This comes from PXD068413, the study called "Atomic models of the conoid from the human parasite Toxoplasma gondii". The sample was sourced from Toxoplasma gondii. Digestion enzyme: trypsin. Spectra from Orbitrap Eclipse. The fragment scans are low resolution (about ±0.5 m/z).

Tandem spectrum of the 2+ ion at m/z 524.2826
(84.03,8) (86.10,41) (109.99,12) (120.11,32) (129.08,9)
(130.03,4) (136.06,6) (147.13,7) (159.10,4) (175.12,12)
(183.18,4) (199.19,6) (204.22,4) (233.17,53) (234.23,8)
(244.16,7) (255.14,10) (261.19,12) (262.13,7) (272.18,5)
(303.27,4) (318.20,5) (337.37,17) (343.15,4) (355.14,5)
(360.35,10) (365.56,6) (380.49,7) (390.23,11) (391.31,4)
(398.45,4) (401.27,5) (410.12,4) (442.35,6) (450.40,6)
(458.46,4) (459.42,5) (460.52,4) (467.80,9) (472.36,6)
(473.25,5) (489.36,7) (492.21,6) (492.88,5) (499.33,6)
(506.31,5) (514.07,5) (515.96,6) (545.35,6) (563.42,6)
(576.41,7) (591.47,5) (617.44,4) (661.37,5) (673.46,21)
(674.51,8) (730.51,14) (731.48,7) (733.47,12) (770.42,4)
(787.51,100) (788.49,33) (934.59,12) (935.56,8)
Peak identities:
F immonium 120.11
y1 175.12
a2 233.17
b2 261.19
y2 303.27
b3 318.20
y6++ 337.37
y3 390.23
y9++ 467.80
y4 489.36
y5 576.41
y6 673.46
y6 isotope 674.51
y7 730.51
y7 isotope 731.48
y8-NH3 770.42
y8 787.51
y8 isotope 788.49
y9 934.59
y9 isotope 935.56
Possible peptides:
1. LFGGPSVSQR | 99%
PTMs: none; Share of listed intensity explained: 56%; Bond coverage: 9 of 9; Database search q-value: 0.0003; Protein: Uncharacterized protein (TGME49_211850, A0A125YRD9); Protein positions: 79-88; Organism: Toxoplasma gondii; Neutral mass: 1046.551 Da; Order not shown by the fragments: none